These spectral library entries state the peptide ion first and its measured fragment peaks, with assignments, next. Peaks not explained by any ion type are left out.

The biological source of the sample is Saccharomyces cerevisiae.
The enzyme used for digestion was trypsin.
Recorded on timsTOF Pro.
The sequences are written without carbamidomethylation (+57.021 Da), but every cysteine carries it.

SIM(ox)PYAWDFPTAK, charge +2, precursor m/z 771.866
```text
• 201.124		2 b2
• 284.159		3 b3-CH4SO
• 330.148		5 b3-H2O
• 348.158		29 b3
• 398.233		2 y4-H2O
• 408.157		4 int M(ox)PY
• 416.251		10 y4
• 445.208		4 b4
• 549.765		4 y9 2+
• 563.319		14 y5
• 608.273		5 b5
• 633.261		5 int PYAWD
• 661.316		2 y6-NH3
• 662.803		4 y11-H2O 2+
• 663.298		7 y11-NH3 2+
• 678.344		9 y6
• 679.306		6 b6
• 763.364		2 parent-NH3 2+
• 864.419		18 y7
• 935.458		14 y8
• 1098.514		4 y9
• 1195.579		49 y10
• 1342.611		100 y11
• 1542.729		31 parent
```
Confidence: 99%

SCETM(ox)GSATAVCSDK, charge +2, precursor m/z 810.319
```text
• 248.068		3 b2
• 249.090		1 int TM(ox)
• 262.141		1 y2
• 349.171		5 y3
• 377.114		4 b3
• 460.147		3 b4-H2O
• 478.156		8 b4
• 509.201		16 y4
• 571.744		2 y11 2+
• 607.184		6 b5-H2O
• 608.267		11 y5
• 622.268		5 y12 2+
• 625.193		8 b5
• 677.784		1 y13-H2O 2+
• 678.275		1 y13-NH3 2+
• 679.304		8 y6
• 682.217		3 b6
• 686.787		2 y13 2+
• 751.231		1 b7-H2O
• 769.243		2 b7
• 780.355		7 y7
• 822.275		2 b8-H2O
• 840.282		3 b8
• 851.390		7 y8
• 938.418		4 y9
• 941.331		3 b9
• 995.442		10 y10
• 1078.482		1 y11-CH4SO
• 1111.443		2 b11
• 1142.479		3 y11
• 1243.532		1 y12
• 1372.572		6 y13
• 1619.629		100 parent
```
Confidence: 99%